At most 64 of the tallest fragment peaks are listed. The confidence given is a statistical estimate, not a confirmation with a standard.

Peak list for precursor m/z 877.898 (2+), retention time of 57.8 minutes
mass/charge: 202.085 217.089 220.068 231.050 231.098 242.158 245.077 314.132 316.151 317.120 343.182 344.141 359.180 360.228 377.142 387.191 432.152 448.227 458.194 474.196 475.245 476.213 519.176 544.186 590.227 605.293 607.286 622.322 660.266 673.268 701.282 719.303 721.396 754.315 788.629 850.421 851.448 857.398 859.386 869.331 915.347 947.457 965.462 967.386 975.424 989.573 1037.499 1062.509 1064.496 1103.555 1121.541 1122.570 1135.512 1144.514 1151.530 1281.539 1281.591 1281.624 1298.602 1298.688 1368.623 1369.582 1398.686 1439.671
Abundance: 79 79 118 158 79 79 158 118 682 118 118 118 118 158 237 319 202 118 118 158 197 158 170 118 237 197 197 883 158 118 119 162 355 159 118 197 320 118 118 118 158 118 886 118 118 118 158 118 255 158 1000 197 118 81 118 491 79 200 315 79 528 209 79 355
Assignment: TVDASC[Carbamidomethyl]GVDEVFDNVK
Assignment confidence: 99%
Other contenders: nothing close
Modified residues: carbamidomethylation on C6
Elemental formula: C73H115N19O29S
Calculated mass: 1753.7829 Da
Intensity explained: 47%
Bond coverage: 10 of 15
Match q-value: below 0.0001
Protein: UMP-CMP kinase (CMPK1, A0A060VN21)
Residues: 197-212
Organism: Oncorhynchus mykiss
Neutral mass: 1753.781 Da
Stretches of unproven order: T1-D3, G7-V8, N14-K16
Annotated peaks: {"y10": 1121.541, "y8": 965.462, "y5": 622.322, "b3": 316.151, "y12": 1368.623, "y6": 721.396, "y13": 1439.671, "b4": 387.191, "y7": 850.421, "y4": 475.245, "y5-NH3": 605.293, "int(DE)": 245.077, "y3": 360.228, "y10-H2O": 1103.555, "b7-H2O": 673.268, "y8-H2O": 947.457, "y11": 1281.591}

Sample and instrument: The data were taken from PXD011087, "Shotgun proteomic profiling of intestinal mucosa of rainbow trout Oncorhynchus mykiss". The material is from Oncorhynchus mykiss. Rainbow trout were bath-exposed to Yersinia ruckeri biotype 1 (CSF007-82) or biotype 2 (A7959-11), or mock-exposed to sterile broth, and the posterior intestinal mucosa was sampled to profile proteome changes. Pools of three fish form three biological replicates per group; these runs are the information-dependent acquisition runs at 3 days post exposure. The sample: material: posterior intestinal mucosa; treatment: mock exposure (sterile tryptic soya broth); time: 3 days post exposure; extract: FASP tryptic digest. enzyme=trypsin. These spectra were measured on TripleTOF 5600.